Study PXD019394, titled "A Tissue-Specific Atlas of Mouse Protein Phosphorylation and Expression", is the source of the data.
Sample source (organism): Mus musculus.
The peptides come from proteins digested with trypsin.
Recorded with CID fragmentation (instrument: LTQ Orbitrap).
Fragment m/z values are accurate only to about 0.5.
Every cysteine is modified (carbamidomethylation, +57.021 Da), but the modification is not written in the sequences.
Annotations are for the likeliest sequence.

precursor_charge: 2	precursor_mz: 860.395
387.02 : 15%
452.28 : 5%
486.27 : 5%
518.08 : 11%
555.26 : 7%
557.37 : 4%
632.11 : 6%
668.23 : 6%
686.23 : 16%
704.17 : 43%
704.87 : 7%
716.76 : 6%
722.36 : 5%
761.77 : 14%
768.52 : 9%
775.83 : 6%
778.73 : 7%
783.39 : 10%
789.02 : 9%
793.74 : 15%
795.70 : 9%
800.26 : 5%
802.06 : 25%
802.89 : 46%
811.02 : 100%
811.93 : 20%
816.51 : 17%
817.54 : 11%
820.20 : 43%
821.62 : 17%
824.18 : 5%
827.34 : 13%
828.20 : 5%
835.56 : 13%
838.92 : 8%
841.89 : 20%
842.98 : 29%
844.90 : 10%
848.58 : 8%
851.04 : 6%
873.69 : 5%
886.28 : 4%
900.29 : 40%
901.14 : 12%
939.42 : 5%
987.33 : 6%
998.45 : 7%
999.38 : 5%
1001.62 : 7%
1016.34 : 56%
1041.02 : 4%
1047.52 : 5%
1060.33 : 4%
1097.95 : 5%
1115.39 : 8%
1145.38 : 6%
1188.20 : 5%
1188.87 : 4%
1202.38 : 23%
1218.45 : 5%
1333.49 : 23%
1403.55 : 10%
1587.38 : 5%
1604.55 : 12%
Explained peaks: y8 = 820.20, y10 +PV = 1016.34, y11 +E = 1145.38, y13 +MG = 1333.49, b4 = 387.02, b7 +MGE = 704.17, b9 +PV = 900.29, b10 +S = 987.33, b11 +Q = 1115.39, b14 +SSN = 1403.55, b16 +SN = 1604.55, y10-H2O = 998.45, b7-H2O = 686.23, y5 or b5 = 518.08, y12 or b12 = 1202.38, b9 13C = 901.14
Assignment: SSIVMGEPVSQSSNSNP, probability 99%
PTMs: none; Molecular formula: C69H114N20O29S; Theoretical neutral mass: 1718.7781 Da; Matched intensity: 37%; Backbone bonds with an ion: 8 of 16; Order taken from the database: S1-V4, M5-G6, P8-V9, S12-N14, S15-N16